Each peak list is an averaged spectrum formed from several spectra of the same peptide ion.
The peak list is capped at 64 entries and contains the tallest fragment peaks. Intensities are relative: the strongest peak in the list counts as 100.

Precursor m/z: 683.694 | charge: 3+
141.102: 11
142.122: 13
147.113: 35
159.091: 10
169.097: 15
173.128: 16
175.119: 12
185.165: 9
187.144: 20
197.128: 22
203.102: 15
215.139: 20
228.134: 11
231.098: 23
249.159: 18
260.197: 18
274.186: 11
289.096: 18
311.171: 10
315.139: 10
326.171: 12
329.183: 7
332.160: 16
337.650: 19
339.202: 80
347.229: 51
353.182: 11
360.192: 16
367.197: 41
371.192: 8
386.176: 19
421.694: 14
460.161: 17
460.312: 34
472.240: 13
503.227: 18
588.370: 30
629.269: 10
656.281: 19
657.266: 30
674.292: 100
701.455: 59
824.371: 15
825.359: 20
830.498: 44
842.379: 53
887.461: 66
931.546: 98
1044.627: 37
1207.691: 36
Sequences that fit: {"LTC(+57.02)QGNPAYLTEIQISIK": "99%"}
Elemental formula: C90H149N23O29S; Theoretical neutral mass: 2048.0612 Da; Bond coverage: 13 of 17; Source protein: Ribonuclease I (rna, P21338); Location: 218-235; Residues whose order the peaks leave open: L1-T2, C3-Q4, G5-N6, P7-A8
Explained peaks: y1 = 147.113 | y2 = 260.197 | y3 = 347.229 | y4 = 460.312 | y5 = 588.370 | y6 = 701.455 | y7 = 830.498 | y8 = 931.546 | y9 = 1044.627 | y10 = 1207.691 | b2 = 215.139 | b4 = 503.227 | b6 = 674.292 | b8 = 842.379 | b2-H2O = 197.128 | b6-H2O = 656.281 | b6-NH3 = 657.266 | b8-H2O = 824.371 | b8-NH3 = 825.359 | a2 = 187.144 | PA-CO internal = 141.102 | PA internal = 169.097 | TE-CO internal = 203.102 | TE internal = 231.098 | C(+57.02)Q internal = 289.096 | QIS-H2O internal = 311.171 | QIS internal = 329.183 | PAY internal = 332.160 | EIQ-H2O internal = 353.182 | EIQ internal = 371.192 | C(+57.02)QGN internal = 460.161 | TEIQ internal = 472.240

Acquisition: Source organism: Escherichia coli. Ions fragmented via HCD.